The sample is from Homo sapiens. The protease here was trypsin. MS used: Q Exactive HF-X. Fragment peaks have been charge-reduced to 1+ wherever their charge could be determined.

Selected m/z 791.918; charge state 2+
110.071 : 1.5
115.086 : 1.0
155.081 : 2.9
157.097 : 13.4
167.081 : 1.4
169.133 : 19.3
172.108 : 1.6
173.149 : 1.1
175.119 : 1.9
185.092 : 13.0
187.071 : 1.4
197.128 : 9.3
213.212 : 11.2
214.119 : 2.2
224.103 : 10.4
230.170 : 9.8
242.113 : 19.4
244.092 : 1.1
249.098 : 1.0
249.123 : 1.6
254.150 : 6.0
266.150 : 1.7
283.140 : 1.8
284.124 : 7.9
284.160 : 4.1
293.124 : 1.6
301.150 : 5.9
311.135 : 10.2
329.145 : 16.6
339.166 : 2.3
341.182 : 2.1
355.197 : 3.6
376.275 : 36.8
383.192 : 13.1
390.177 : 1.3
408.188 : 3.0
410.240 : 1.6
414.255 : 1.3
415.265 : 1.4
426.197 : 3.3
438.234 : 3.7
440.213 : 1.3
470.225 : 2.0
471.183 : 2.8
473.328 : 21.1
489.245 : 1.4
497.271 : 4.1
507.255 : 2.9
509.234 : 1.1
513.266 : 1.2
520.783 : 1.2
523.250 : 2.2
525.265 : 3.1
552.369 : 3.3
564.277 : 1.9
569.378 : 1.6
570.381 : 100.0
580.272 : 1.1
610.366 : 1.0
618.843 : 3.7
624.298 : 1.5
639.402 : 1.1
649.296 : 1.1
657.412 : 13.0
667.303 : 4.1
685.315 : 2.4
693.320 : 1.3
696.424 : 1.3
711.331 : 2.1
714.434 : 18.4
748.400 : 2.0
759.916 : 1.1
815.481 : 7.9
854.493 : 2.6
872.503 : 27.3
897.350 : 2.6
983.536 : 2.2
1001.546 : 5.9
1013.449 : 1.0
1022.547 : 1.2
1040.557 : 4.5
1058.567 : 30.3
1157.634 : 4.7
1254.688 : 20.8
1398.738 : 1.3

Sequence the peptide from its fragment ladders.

The precursor has m/z 791.918 and charge 2+, which gives a neutral mass of 1581.821 Da.

y ions, from the C-terminus, starting at water plus a proton (19.018):
y1 376.275: +357.257 = K(+229.16)
y2 473.328: +97.053 = P
y3 570.381: +97.053 = P
y4 657.412: +87.031 = S
y5 714.434: +57.022 = G
y6 815.481: +101.047 = T
y7 872.503: +57.022 = G
y8 1001.546: +129.043 = E
y9 1058.567: +57.021 = G
y10 1157.634: +99.067 = V
y11 1254.688: +97.054 = P
y13 1398.738: +144.050 = a gap, perhaps G + S
Delta (MH+ - last y): 184.09 = a gap, perhaps P + S

The b series is read from the N-terminus and starts from a proton (1.007):
b2 185.092: +184.085 = a gap, perhaps P + S
b3 242.113: +57.021 = G
b4 329.145: +87.032 = S
b5 426.197: +97.052 = P
b6 525.265: +99.068 = V
b? 711.331: +186.066 = a gap, perhaps W, or A + D, or E + G
b? 1013.449: +302.118 = an unresolved gap
How far from the last b ion to MH+ minus water? 551.37 = an unresolved gap

That gives [gap 184.085]GSPVGEGTGSPPK[+229.1629]; these steps do not settle the rest.

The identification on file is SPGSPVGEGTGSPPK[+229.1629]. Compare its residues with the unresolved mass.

SP weighs 184.085, for the gap of 184.085.
Whole peptide: calculated 1581.820 Da, measured 1581.821.

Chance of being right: 99%
Peak labels: [(376.275, "y1"), (473.328, "y2"), (570.381, "y3"), (657.412, "y4"), (714.434, "y5"), (815.481, "y6"), (872.503, "y7"), (1001.546, "y8"), (1058.567, "y9"), (1157.634, "y10"), (1254.688, "y11"), (1398.738, "y13"), (748.400, "y14++"), (185.092, "b2"), (242.113, "b3"), (329.145, "b4"), (426.197, "b5"), (525.265, "b6"), (711.331, "b8"), (1013.449, "b12"), (552.369, "y3-H2O"), (639.402, "y4-H2O"), (696.424, "y5-H2O"), (854.493, "y7-H2O"), (983.536, "y8-H2O"), (1040.557, "y9-H2O"), (520.783, "y9-H2O++"), (618.843, "y11-H2O++"), (167.081, "b2-H2O"), (224.103, "b3-H2O"), (311.135, "b4-H2O"), (408.188, "b5-H2O"), (507.255, "b6-H2O"), (564.277, "b7-H2O"), (693.320, "b8-H2O"), (157.097, "a2"), (214.119, "a3"), (301.150, "a4"), (497.271, "a6"), (155.081, "PG internal"), (169.133, "PV-CO internal"), (187.071, "GE internal"), (197.128, "PV internal"), (244.092, "GEG internal"), (254.150, "PVG internal"), (266.150, "SPV-H2O internal"), (284.160, "SPV internal"), (339.166, "PGSP internal"), (341.182, "GSPV internal"), (383.192, "PVGE internal"), (438.234, "PGSPV internal"), (440.213, "PVGEG internal"), (230.170, "cleaved tag")]